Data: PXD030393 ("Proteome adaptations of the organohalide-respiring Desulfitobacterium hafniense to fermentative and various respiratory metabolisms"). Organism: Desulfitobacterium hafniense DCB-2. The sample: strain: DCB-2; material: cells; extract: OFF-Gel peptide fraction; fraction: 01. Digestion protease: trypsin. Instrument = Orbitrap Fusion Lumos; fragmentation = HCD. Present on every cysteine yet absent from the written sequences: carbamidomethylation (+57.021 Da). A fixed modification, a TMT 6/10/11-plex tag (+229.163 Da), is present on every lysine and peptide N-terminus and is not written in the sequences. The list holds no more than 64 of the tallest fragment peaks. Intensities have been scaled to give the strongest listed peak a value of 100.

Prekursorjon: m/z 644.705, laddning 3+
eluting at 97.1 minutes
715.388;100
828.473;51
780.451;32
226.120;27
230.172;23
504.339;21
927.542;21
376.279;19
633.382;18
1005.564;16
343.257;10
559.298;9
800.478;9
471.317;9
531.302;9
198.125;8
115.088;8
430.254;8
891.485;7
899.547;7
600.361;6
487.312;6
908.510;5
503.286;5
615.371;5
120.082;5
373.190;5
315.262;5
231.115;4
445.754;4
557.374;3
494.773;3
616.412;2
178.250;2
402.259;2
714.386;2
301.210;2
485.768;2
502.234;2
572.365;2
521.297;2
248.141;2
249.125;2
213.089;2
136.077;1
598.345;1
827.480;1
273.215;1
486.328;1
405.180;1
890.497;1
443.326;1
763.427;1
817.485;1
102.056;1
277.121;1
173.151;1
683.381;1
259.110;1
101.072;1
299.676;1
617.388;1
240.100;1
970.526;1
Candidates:
1. IQEDLVPQFEQK [high, 99%]
Modified residues: only the fixed ones; Formula: C82[13C]8H144N18[15N]2O26; Bond coverage: 11 of 11; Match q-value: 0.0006; Source protein: Cell divisionFtsK/SpoIIIE (Dhaf_2954, B8FYQ4); Location: 342-353; Residues whose order the peaks leave open: none
Peak identities:
715.388;100 (b4)
828.473;51 (b5)
780.451;32 (y4)
226.120;27 (internal PQ)
230.172;23 (intact tag)
504.339;21 (y2)
927.542;21 (b6)
376.279;19 (y1)
633.382;18 (y3)
1005.564;16 (y6)
343.257;10 (b1)
559.298;9 (n/a)
800.478;9 (a5)
471.317;9 (b2)
531.302;9 (n/a)
198.125;8 (internal PQ-CO)
115.088;8 (n/a)
430.254;8 (n/a)
891.485;7 (y5-NH3)
899.547;7 (a6)
600.361;6 (b3)
487.312;6 (y2-NH3)
908.510;5 (y5)
503.286;5 (y6^2+)
615.371;5 (y3-H2O)
120.082;5 (imm F)
373.190;5 (internal PQF)
315.262;5 (a1)
231.115;4 (n/a)
445.754;4 (y5-H2O^2+)
557.374;3 (n/a)
494.773;3 (y6-NH3^2+)
616.412;2 (n/a)
178.250;2 (n/a)
402.259;2 (n/a)
714.386;2 (n/a)
301.210;2 (n/a)
485.768;2 (n/a)
502.234;2 (internal PQFE)
572.365;2 (a3)
521.297;2 (n/a)
248.141;2 (n/a)
249.125;2 (internal FE-CO)
213.089;2 (n/a)
136.077;1 (n/a)
598.345;1 (n/a)
827.480;1 (n/a)
273.215;1 (n/a)
486.328;1 (y2-H2O)
405.180;1 (internal QFE)
890.497;1 (y5-H2O)
443.326;1 (a2)
763.427;1 (y4-NH3)
817.485;1 (n/a)
102.056;1 (imm E)
277.121;1 (internal FE)
173.151;1 (n/a)
683.381;1 (n/a)
259.110;1 (internal FE-H2O)
101.072;1 (imm Q)
299.676;1 (n/a)
617.388;1 (n/a)
240.100;1 (n/a)
970.526;1 (n/a)